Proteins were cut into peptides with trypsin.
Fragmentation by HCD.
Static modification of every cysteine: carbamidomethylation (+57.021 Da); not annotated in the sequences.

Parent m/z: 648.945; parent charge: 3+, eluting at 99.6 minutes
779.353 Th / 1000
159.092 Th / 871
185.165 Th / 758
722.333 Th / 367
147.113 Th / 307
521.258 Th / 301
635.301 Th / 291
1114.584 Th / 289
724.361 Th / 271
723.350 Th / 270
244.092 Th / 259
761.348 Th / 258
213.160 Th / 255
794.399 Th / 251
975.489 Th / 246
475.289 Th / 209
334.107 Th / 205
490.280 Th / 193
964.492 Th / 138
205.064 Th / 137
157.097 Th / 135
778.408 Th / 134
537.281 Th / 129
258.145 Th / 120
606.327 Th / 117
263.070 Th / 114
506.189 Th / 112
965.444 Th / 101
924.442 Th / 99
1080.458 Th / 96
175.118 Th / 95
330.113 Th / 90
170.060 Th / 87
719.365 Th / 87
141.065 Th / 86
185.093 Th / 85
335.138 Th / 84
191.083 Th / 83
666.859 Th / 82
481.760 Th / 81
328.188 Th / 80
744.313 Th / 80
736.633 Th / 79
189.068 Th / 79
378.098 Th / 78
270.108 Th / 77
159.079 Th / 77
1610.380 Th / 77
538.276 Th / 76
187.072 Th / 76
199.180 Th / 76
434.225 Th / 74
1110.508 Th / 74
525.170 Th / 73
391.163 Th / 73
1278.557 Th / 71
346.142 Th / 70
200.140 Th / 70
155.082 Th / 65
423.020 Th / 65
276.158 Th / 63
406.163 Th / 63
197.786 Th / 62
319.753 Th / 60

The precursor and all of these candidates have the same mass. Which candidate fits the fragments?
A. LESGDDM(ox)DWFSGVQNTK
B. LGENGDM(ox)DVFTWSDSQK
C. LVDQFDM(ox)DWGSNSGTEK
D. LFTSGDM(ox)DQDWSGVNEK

C
Ion matches (b and y): 1 for A, 1 for B, 11 for C and 2 for D.

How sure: confident
Ion assignments: {"y(8)": 779.353, "imm. W": 159.092, "a(2)": 185.165, "y(7)": 722.333, "y(1)": 147.113, "y(5)": 521.258, "y(6)": 635.301, "int. DQ": 244.092, "y(8)-18": 761.348, "b(2)": 213.160, "y(2)-18": 258.145, "int. DM(ox)": 263.070, "int. DQFD": 506.189, "y(9)": 965.444, "y(10)": 1080.458, "b(3)": 328.188, "int. DM(ox)D": 378.098, "y(4)": 434.225, "int. FDM(ox)D": 525.170, "int. DQF": 391.163, "y(2)": 276.158}